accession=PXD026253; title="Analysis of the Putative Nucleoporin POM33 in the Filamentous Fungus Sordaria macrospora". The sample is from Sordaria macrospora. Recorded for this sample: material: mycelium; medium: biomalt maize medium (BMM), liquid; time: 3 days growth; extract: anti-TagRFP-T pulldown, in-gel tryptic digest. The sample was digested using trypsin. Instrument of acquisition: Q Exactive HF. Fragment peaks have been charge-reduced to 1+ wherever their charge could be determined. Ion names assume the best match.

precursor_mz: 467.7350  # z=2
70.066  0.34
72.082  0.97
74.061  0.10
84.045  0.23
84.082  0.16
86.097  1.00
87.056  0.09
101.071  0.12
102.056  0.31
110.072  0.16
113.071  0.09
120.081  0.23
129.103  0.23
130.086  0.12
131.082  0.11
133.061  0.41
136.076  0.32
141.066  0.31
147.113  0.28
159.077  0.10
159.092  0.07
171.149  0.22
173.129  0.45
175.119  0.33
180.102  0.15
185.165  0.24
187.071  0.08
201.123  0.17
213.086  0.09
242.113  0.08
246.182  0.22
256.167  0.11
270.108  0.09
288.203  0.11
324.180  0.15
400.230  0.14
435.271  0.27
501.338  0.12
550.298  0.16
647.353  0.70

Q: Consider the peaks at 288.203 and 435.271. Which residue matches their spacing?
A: Gap: 147.068 | Match: phenylalanine (F) | Residue mass: 147.068

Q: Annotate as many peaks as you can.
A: 175.119 y1 +R, 288.203 y2 +I, 435.271 y3 +F, 550.298 y4 +D, 647.353 y5 +P, 324.180 y5^2+, 159.077 b2 +GT, 141.066 b2-H2O, 270.108 b3-H2O, 131.082 a2, 213.086 int. PD, 70.066 immonium P, 74.061 immonium T, 84.045 immonium E-H2O, 86.097 immonium L/I, 102.056 immonium E, 120.081 immonium F

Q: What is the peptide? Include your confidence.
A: GTEPDFIR
Match confidence: high, 99%
Could also be: none found

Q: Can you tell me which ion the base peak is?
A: The m/z 86.097 peak is immonium L/I, meaning the immonium ion of leucine or isoleucine.